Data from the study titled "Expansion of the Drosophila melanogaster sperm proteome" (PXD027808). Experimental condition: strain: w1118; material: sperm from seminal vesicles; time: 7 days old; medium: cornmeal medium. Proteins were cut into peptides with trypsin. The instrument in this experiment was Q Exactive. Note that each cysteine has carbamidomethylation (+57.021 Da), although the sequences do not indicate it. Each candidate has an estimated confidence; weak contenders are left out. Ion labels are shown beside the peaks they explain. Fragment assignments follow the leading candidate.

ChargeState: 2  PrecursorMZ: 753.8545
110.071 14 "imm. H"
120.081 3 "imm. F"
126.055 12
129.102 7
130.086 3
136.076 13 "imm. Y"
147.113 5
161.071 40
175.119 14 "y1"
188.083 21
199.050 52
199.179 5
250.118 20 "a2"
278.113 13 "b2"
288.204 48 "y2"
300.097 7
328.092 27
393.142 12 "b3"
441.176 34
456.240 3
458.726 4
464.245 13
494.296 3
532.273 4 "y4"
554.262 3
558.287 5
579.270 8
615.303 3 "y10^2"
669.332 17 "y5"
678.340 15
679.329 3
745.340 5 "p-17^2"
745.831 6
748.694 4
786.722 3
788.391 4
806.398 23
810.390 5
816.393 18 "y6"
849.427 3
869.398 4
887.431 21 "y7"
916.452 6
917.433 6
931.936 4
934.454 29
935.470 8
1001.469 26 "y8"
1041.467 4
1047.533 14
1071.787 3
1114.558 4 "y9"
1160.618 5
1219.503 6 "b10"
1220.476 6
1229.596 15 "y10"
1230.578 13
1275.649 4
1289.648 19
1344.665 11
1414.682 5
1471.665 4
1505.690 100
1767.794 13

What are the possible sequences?
NYDLNAFHEDLR (confident, 99%)